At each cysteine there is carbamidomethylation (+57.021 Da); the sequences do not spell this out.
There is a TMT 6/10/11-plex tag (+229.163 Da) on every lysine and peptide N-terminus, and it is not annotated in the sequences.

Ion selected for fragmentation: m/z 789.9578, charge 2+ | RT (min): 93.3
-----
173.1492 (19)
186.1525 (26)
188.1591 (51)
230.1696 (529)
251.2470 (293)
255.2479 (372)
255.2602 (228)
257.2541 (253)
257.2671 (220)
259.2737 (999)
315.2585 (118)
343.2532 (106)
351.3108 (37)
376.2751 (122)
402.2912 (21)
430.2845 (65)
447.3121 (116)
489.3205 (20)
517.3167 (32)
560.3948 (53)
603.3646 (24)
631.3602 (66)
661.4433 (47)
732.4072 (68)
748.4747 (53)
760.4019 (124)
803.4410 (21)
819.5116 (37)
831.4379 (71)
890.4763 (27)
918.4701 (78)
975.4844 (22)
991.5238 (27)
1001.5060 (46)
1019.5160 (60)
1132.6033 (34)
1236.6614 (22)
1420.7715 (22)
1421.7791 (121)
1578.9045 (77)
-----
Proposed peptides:
  LSSNEASTIAK (confidence 99%)
Molecular formula: C62[13C]8H121N15[15N]2O23
Error: -1.3 ppm
Bond coverage: 10 of 10
Precursor neutral mass: 1577.901 Da
Ions assigned:
-----
173.1492 (19) [?]
186.1525 (26) [?]
188.1591 (51) [?]
230.1696 (529) [intact tag]
251.2470 (293) [?]
255.2479 (372) [?]
255.2602 (228) [?]
257.2541 (253) [?]
257.2671 (220) [?]
259.2737 (999) [?]
315.2585 (118) [a1]
343.2532 (106) [b1]
351.3108 (37) [?]
376.2751 (122) [y1]
402.2912 (21) [a2]
430.2845 (65) [b2]
447.3121 (116) [y2]
489.3205 (20) [a3]
517.3167 (32) [b3]
560.3948 (53) [y3]
603.3646 (24) [a4]
631.3602 (66) [b4]
661.4433 (47) [y4]
732.4072 (68) [a5]
748.4747 (53) [y5]
760.4019 (124) [b5]
803.4410 (21) [a6]
819.5116 (37) [y6]
831.4379 (71) [b6]
890.4763 (27) [a7]
918.4701 (78) [b7]
975.4844 (22) [?]
991.5238 (27) [a8]
1001.5060 (46) [b8-H2O]
1019.5160 (60) [b8]
1132.6033 (34) [b9]
1236.6614 (22) [y10]
1420.7715 (22) [?]
1421.7791 (121) [?]
1578.9045 (77) [precursor]
-----

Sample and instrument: Organism: Mytilus galloprovincialis. The sample: material: oocytes; multiplexed conditions: seawater control, DMSO 1.5 M, ethylene glycol 1.5 M, each cryoprotectant with flash freezing or monitored slow freezing; fraction: 5. The protease here was trypsin. Instrument for these spectra: LTQ Orbitrap Elite.